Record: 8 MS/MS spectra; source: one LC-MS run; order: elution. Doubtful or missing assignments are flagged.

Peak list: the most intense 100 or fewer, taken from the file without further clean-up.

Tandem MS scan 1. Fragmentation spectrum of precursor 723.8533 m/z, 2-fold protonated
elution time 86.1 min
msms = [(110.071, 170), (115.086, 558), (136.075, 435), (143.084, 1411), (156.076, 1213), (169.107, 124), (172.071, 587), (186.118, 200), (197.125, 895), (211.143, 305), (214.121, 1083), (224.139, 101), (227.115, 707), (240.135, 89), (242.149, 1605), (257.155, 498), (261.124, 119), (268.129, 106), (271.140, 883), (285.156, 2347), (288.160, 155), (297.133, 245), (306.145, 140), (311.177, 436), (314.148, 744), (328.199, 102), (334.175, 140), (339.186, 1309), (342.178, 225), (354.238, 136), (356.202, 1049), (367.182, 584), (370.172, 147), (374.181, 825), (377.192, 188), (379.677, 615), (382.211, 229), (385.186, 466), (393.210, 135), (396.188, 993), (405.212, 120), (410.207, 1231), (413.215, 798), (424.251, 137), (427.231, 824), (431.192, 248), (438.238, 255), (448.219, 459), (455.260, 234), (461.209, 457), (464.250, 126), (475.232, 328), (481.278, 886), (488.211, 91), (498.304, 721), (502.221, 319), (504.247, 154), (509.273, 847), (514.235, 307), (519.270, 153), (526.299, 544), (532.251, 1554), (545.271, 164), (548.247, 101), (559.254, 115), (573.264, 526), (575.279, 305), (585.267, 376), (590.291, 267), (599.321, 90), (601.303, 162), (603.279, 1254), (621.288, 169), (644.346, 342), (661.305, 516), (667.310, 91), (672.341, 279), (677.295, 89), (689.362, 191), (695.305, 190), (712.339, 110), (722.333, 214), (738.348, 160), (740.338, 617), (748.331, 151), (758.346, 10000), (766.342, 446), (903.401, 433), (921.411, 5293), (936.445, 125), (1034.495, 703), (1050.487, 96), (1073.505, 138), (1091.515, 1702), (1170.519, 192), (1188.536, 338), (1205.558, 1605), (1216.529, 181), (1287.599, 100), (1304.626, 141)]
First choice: AAVNGLYPEGTFAH, high
Share of listed intensity explained: 70% | Backbone bonds with an ion: 11 of 13 | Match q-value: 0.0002 | Organism: Heligmosomoides polygyrus
Fragment ions: 758.35 -> y7+ | 921.41 -> y8+ | 285.16 -> AVN internal | 1091.52 -> y10+ | 242.15 -> b3+ | 1205.56 -> y11+ | 532.25 -> y5+ | 143.08 -> b2+ | 603.28 -> y11++ | 156.08 -> y1+ | 214.12 -> VN internal | 396.19 -> b5-NH3+ | 271.14 -> VNG internal | 509.27 -> b6-NH3+ | 374.18 -> y3+ | 413.22 -> b5+ | 498.30 -> a6+ | 227.12 -> y2+ | 1034.50 -> y9+ | 740.34 -> y7-H2O+ | 379.68 -> y7++ | 172.07 -> NG internal | 115.09 -> a2+ | 526.30 -> b6+ | 448.22 -> NGLY internal | 461.21 -> y8++ | 136.08 -> immonium Y | 903.40 -> y8-H2O+ | 1188.54 -> y11-NH3+ | 475.23 -> y4+ | 672.34 -> b7-NH3+ | 342.18 -> AVNG internal | 689.36 -> b7+ | 110.07 -> immonium H | 1304.63 -> y12+ | 306.15 -> GTF internal | 334.18 -> GLY internal | 261.12 -> YP internal | 224.14 -> b3-H2O+ | 1287.60 -> y12-NH3+

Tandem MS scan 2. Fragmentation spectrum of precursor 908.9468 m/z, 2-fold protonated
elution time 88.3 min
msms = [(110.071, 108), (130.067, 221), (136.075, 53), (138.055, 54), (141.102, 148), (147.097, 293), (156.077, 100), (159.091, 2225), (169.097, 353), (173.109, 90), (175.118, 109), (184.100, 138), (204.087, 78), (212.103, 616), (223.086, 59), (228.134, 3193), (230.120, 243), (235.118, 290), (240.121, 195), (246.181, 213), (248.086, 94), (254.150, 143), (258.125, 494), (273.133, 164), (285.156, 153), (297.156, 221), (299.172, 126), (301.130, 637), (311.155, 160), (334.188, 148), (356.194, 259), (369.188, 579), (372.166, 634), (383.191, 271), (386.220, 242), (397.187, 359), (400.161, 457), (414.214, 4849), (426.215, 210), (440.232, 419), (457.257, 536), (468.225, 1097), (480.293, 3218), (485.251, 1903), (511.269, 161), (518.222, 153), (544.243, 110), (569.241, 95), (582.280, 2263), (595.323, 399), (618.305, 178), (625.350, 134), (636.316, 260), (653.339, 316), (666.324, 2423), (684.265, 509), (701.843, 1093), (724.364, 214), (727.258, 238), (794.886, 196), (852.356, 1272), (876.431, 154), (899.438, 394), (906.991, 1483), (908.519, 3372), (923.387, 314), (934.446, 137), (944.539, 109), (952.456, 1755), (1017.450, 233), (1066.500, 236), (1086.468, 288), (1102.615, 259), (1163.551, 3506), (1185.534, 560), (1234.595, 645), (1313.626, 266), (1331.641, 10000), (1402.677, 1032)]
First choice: LNWAPAPNPMEDPHVK with an M+1 precursor, high
Share of listed intensity explained: 78% | Backbone bonds with an ion: 11 of 15 | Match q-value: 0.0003 | Organism: Heligmosomoides polygyrus
Fragment ions: 1331.64 -> y12+ | 414.21 -> b3+ | 1163.55 -> y10+ | 480.29 -> y4+ | 228.13 -> b2+ | 666.32 -> y12++ | 582.28 -> y10++ | 159.09 -> immonium W | 485.25 -> b4+ | 952.46 -> y8+ | 468.23 -> b4-NH3+ | 701.84 -> y13++ | 1402.68 -> y13+ | 1234.60 -> y11+ | 301.13 -> NW internal | 372.17 -> NWA internal | 212.10 -> PN internal | 457.26 -> a4+ | 684.27 -> PNPMED internal | 258.13 -> WA internal | 595.32 -> y5+ | 899.44 -> precursor-H2O++ | 397.19 -> b3-NH3+ | 169.10 -> AP internal | 653.34 -> b6+ | 235.12 -> PH internal | 1313.63 -> y12-H2O+ | 636.32 -> b6-NH3+ | 386.22 -> a3+ | 1066.50 -> y9+ | 724.36 -> y6+ | 246.18 -> y2+ | 426.22 -> WAPA internal | 794.89 -> y14++ | 273.13 -> NW-CO internal | 141.10 -> AP-CO internal | 334.19 -> PHV internal | 934.45 -> y8-H2O+ | 625.35 -> a6+ | 110.07 -> immonium H | 569.24 -> PNPME internal

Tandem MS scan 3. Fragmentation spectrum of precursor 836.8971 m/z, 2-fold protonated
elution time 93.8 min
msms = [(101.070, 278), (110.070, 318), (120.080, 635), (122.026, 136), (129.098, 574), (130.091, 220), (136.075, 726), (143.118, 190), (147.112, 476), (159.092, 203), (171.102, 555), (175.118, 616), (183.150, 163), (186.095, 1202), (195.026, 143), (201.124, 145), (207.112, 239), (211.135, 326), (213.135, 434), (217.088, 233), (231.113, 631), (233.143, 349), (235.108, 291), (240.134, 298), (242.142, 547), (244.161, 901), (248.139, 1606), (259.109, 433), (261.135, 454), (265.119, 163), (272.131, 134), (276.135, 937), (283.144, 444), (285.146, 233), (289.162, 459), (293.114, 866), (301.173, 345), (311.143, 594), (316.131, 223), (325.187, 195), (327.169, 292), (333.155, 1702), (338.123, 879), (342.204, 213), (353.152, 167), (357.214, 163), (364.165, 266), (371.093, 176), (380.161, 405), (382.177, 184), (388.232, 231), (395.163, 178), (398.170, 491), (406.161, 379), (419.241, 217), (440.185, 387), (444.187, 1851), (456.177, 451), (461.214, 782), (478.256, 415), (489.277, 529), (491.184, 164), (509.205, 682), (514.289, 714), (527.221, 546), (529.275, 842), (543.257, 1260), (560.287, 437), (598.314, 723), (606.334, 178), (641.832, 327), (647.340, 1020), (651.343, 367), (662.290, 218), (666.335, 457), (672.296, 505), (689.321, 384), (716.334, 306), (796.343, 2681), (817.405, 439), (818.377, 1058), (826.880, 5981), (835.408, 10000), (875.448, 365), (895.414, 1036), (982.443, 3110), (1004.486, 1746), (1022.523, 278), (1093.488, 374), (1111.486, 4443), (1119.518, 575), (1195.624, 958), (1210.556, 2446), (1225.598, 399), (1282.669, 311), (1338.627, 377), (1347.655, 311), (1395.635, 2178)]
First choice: QFGQVESVC(mmts)GTTVNR with an M+2 precursor, fairly high
Share of listed intensity explained: 48% | Backbone bonds with an ion: 12 of 14 | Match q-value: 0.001 | Organism: Heligmosomoides polygyrus
Fragment ions: 826.88 -> precursor-H2O++ | 1111.49 -> y10+ | 982.44 -> y9+ | 796.34 -> y7+ | 1210.56 -> y11+ | 1395.64 -> y13+ | 444.19 -> b4-NH3+ | 333.16 -> b3+ | 248.14 -> a2+ | 543.26 -> b5-NH3+ | 895.41 -> y8+ | 647.34 -> y6+ | 276.14 -> b2+ | 461.21 -> b4+ | 120.08 -> immonium F | 175.12 -> y1+ | 489.28 -> y4+ | 672.30 -> b6-NH3+ | 289.16 -> y2+ | 560.29 -> b5+ | 259.11 -> b2-NH3+ | 689.32 -> b6+ | 1338.63 -> y12+ | 1093.49 -> y10-H2O+ | 101.07 -> a1+ | 388.23 -> y3+ | 316.13 -> b3-NH3+ | 201.12 -> TV internal | 272.13 -> y2-NH3+

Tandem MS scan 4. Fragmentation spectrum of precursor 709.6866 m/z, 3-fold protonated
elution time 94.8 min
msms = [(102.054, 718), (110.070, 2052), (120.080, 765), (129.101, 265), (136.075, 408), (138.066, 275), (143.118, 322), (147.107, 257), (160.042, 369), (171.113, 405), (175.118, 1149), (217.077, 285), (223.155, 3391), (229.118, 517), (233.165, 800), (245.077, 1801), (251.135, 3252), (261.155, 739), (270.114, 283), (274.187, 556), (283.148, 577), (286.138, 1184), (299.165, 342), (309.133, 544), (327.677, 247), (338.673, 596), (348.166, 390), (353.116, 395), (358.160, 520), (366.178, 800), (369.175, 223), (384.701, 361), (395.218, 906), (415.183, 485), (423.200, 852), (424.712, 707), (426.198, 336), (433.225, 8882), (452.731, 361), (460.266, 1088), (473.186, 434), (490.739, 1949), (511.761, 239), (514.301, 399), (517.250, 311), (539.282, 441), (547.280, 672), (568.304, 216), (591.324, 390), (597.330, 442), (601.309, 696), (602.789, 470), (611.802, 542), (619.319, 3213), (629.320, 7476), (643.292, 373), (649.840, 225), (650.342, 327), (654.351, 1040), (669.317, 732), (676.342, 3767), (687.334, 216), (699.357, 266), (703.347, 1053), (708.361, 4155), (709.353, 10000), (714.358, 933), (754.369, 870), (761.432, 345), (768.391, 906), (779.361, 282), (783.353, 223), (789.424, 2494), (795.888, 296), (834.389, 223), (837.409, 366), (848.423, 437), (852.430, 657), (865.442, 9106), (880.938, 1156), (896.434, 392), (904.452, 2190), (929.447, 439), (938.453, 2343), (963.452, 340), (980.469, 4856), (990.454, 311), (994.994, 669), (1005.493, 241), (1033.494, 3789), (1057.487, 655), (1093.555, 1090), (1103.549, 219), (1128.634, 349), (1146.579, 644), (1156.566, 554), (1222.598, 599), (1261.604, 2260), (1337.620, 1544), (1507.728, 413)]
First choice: HIDGPVGIDEIDPNGHWVR with an M+1 precursor, high
Share of listed intensity explained: 76% | Backbone bonds with an ion: 17 of 18 | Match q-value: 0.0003
Fragment ions: 709.35 -> precursor+++ | 865.44 -> y7+ | 433.23 -> y7++ | 980.47 -> y8+ | 1033.49 -> b10+ | 676.34 -> b7+ | 223.16 -> a2+ | 619.32 -> b6+ | 789.42 -> b8+ | 938.45 -> y17++ | 1261.60 -> b12+ | 904.45 -> b9+ | 110.07 -> immonium H | 490.74 -> y8++ | 245.08 -> DE internal | 1337.62 -> y11+ | 286.14 -> IDG internal | 880.94 -> y16++ | 175.12 -> y1+ | 1093.56 -> y9+ | 460.27 -> y3+ | 703.35 -> precursor-H2O+++ | 654.35 -> y5+ | 395.22 -> b8++ | 768.39 -> y6+ | 754.37 -> y13++ | 423.20 -> b4+ | 366.18 -> b3+ | 669.32 -> y11++ | 102.05 -> immonium E | 424.71 -> y7-NH3++ | 601.31 -> b6-H2O+ | 547.28 -> y9++ | 994.99 -> y18++ | 852.43 -> y15++ | 1146.58 -> b11+ | 1222.60 -> y10+ | 338.67 -> b7++ | 274.19 -> y2+ | 309.13 -> NGH internal | 611.80 -> y10++ | 358.16 -> IDE internal | 229.12 -> ID internal | 415.18 -> GIDE internal | 597.33 -> y4+ | 929.45 -> y17-H2O++ | 848.42 -> y7-NH3+ | 473.19 -> DEID internal | 1507.73 -> y13+ | 171.11 -> GI internal | 348.17 -> b3-H2O+ | 591.32 -> a6+ | 384.70 -> y6++ | 452.73 -> b9++ | 761.43 -> a8+ | 299.17 -> y4++ | 963.45 -> y8-NH3+ | 143.12 -> GI-CO internal | 517.25 -> b10++ | 327.68 -> y5++ | 1005.49 -> a10+ | 369.18 -> DGPV internal

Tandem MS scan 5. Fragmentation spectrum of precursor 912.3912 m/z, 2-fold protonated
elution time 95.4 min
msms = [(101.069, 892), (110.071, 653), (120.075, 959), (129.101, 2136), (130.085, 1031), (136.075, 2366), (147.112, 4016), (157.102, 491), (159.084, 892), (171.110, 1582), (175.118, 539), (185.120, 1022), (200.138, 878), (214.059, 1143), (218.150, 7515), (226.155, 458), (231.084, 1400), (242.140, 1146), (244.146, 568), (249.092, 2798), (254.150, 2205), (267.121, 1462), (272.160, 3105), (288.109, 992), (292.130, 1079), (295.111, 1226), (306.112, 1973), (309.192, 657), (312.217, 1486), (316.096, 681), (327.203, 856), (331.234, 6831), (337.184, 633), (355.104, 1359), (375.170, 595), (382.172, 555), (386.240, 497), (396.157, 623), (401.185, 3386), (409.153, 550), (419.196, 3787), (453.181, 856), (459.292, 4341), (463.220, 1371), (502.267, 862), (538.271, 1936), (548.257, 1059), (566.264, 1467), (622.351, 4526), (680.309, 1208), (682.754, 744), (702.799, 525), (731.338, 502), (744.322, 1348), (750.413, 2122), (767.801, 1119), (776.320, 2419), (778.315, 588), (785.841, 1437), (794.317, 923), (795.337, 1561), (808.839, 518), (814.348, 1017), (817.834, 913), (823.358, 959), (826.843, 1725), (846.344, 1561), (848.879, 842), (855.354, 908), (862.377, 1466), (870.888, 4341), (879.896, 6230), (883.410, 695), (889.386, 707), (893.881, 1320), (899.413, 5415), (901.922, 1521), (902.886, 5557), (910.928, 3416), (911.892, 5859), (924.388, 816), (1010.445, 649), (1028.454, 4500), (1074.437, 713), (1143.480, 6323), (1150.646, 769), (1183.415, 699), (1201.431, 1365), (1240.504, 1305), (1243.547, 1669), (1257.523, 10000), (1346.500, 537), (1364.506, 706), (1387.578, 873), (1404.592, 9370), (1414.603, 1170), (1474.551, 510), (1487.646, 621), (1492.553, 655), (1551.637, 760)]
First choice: LGTM(ox)FNDEC(mmts)QYQLAK with an M+1 precursor, high
Share of listed intensity explained: 75% | Backbone bonds with an ion: 14 of 14 | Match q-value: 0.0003 | Organism: Heligmosomoides polygyrus
Fragment ions: 1257.52 -> y10+ | 1404.59 -> y11+ | 218.15 -> y2+ | 331.23 -> y3+ | 1143.48 -> y9+ | 879.90 -> precursor-CH4SO++ | 911.89 -> precursor++ | 902.89 -> precursor-H2O++ | 899.41 -> y7+ | 622.35 -> y5+ | 1028.45 -> y8+ | 459.29 -> y4+ | 147.11 -> y1+ | 419.20 -> b4+ | 401.19 -> b4-H2O+ | 272.16 -> b3+ | 249.09 -> TM(ox) internal | 776.32 -> y12++ | 136.08 -> immonium Y | 254.15 -> b3-H2O+ | 129.10 -> y1-H2O+ | 750.41 -> y6+ | 306.11 -> GTM(ox) internal | 538.27 -> a5+ | 826.84 -> y13++ | 171.11 -> b2+ | 795.34 -> b7+ | 846.34 -> y14-H2O++ | 566.26 -> b5+ | 1201.43 -> b10+ | 744.32 -> y12-CH4SO++ | 1240.50 -> y10-NH3+ | 295.11 -> M(ox)F internal | 680.31 -> b6+ | 767.80 -> y12-NH3++ | 292.13 -> QY internal | 548.26 -> b5-H2O+ | 130.09 -> y1-NH3+ | 823.36 -> y14-CH4SO++ | 817.83 -> y13-H2O++ | 855.35 -> y14++ | 200.14 -> y2-H2O+ | 1387.58 -> y11-NH3+ | 502.27 -> b5-CH4SO+ | 453.18 -> GTM(ox)F internal | 1551.64 -> y12+ | 1364.51 -> b11+ | 1183.42 -> b10-H2O+ | 1492.55 -> b12+ | 1010.45 -> y8-H2O+ | 396.16 -> TM(ox)F internal | 409.15 -> M(ox)FN internal | 702.80 -> y11++ | 1474.55 -> b12-H2O+ | 731.34 -> b7-CH4SO+

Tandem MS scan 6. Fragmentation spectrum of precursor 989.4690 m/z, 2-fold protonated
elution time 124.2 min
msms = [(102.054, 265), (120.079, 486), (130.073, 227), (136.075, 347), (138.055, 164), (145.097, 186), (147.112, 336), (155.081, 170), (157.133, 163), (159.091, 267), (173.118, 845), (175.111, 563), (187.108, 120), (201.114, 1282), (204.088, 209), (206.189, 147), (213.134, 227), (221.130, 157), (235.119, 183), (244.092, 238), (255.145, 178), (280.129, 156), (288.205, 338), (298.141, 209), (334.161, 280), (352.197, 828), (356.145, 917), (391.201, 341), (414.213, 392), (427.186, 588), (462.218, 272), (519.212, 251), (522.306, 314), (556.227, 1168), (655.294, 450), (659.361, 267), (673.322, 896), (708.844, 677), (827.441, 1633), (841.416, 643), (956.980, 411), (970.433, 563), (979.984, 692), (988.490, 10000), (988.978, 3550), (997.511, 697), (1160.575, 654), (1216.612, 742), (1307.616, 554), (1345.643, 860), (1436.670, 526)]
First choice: LAQ(deam)DLEM(ox)YGVNYFEIR, low / LAQDLEM(ox)YGVNYFEIR with an M+1 precursor, very low
The extra dalton could be deamidation or an isotope peak.
Organism: Heligmosomoides polygyrus
Fragment ions, assuming the first: 997.51 -> y8+ | 1160.58 -> y9+ | 841.42 -> y6+ | 1307.62 -> y10+ | 1436.67 -> y11+ | 120.08 -> immonium F | 136.08 -> immonium Y | 288.21 -> y2+ | 102.05 -> immonium E | 157.13 -> a2+

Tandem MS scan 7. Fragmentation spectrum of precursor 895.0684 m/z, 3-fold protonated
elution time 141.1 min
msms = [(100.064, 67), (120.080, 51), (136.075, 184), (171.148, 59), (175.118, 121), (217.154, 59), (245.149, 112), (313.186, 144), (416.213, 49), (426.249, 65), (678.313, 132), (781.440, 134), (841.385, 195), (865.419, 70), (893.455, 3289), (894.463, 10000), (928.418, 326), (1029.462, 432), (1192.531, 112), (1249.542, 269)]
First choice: VVNLNQLC(mmts)PYNEGYTSYTDWTR with an M+1 precursor, medium / VVNLNQLC(mmts)PYN(deam)EGYTSYTDWTR, very low
The extra dalton could be deamidation or an isotope peak.
Organism: Heligmosomoides polygyrus
Fragment ions, assuming the first: 1029.46 -> y8+ | 928.42 -> y7+ | 1249.54 -> y10+ | 841.39 -> y6+ | 136.08 -> immonium Y | 313.19 -> b3+ | 781.44 -> b7+ | 678.31 -> y5+ | 175.12 -> y1+ | 1192.53 -> y9+ | 171.15 -> a2+

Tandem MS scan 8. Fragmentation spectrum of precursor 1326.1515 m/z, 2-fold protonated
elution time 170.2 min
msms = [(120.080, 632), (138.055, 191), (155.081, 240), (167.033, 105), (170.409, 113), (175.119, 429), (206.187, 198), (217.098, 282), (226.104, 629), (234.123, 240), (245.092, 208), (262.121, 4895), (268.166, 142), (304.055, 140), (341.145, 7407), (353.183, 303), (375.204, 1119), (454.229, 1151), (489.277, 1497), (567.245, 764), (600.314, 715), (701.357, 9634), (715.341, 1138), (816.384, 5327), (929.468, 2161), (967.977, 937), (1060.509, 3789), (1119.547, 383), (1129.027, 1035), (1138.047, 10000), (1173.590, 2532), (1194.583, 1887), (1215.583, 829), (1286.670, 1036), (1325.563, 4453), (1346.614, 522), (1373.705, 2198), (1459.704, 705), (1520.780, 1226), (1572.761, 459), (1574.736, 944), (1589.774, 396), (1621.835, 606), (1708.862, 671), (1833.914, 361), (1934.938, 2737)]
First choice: FNLPGADPESTFSLLMIDPDNLSR with an M+2 precursor, high
Share of listed intensity explained: 86% | Backbone bonds with an ion: 16 of 23 | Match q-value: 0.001 | Organism: Heligmosomoides polygyrus
Fragment ions: 1138.05 -> y21++ | 701.36 -> y6+ | 341.15 -> PGAD internal | 816.38 -> y7+ | 262.12 -> b2+ | 1060.51 -> y9+ | 1934.94 -> y17+ | 1173.59 -> y10+ | 1373.71 -> y12+ | 929.47 -> y8+ | 1194.58 -> y22++ | 489.28 -> y4+ | 1520.78 -> y13+ | 715.34 -> b7+ | 375.20 -> b3+ | 1286.67 -> y11+ | 1129.03 -> y21-H2O++ | 967.98 -> y17++ | 567.25 -> PGADPE internal | 600.31 -> b6+ | 1708.86 -> y15+ | 120.08 -> immonium F | 1621.84 -> y14+ | 1572.76 -> b15-NH3+ | 175.12 -> y1+ | 1589.77 -> b15+ | 1833.91 -> b17+ | 234.12 -> a2+ | 155.08 -> PG internal | 245.09 -> b2-NH3+ | 268.17 -> LPG internal

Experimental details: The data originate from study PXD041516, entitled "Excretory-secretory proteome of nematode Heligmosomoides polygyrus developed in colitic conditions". Species of origin: Heligmosomoides polygyrus bakeri. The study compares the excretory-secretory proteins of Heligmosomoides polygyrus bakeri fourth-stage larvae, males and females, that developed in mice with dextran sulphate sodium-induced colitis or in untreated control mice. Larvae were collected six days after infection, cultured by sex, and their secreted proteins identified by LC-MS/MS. Sample details: material: excretory-secretory products; time: L4 stage (6 days post infection). Digestion protease: trypsin. These spectra were measured on LTQ Orbitrap Elite.